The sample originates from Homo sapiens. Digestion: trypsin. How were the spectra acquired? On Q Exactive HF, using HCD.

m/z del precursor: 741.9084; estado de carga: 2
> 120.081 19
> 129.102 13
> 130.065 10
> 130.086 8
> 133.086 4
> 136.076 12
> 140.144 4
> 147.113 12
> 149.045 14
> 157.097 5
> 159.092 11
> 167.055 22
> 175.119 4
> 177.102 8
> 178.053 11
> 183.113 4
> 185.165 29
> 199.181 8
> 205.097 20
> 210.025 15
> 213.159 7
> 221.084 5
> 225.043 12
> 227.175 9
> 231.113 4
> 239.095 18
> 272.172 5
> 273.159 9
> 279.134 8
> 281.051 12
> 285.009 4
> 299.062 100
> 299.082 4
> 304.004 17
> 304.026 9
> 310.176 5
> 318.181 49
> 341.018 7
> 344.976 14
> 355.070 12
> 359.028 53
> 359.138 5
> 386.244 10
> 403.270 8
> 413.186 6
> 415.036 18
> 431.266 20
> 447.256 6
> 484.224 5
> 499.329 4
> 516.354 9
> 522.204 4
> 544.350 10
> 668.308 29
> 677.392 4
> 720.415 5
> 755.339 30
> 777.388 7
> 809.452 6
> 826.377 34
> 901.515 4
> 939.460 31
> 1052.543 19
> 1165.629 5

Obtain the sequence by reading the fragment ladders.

Neutral mass 1481.802 Da (precursor m/z 741.9084, 2+).

Reading the y ions from the C-terminus, with water plus a proton (19.018) as the start:
y1 147.113: +128.095 = K
y2 310.176: +163.063 = Y
y3 413.186: +103.010 = C
y4 484.224: +71.038 = A
y6 668.308: +184.084 = possibly P + S
y7 755.339: +87.031 = S
y8 826.377: +71.038 = A
y9 939.460: +113.083 = L/I
y10 1052.543: +113.083 = L/I
y11 1165.629: +113.086 = L/I
Spacing between the final y ion and MH+: 317.18 = a gap of unknown composition

b ladder from the N-terminus, baseline proton = 1.007:
b2 205.097: +204.090 = possibly F + G
b3 318.181: +113.084 = L/I
b4 431.266: +113.085 = L/I
b5 544.350: +113.084 = L/I

These steps get as far as <204.090>LLLLAS<184.084>ACYK, leaving the gaps open. Leu and Ile weigh the same, so both are written L.

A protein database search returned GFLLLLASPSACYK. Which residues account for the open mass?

The gap of 204.090 is GF, calculated 204.090.
The gap of 184.084 is PS, calculated 184.085.
The whole peptide comes to 1481.795 Da, against 1481.802 measured.

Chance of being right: 0.99
Fragment assignments:
imm F 120.081
y1-H2O 129.102
y1-NH3 130.086
imm Y 136.076
y1 147.113
a2 177.102
b2 205.097
y2 310.176
b3 318.181
int(PSAC) 359.138
a4 403.270
y3 413.186
b4 431.266
y4 484.224
a5 516.354
int(PSACY) 522.204
b5 544.350
y6 668.308
y7 755.339
y8 826.377
y9 939.460
y10 1052.543
y11 1165.629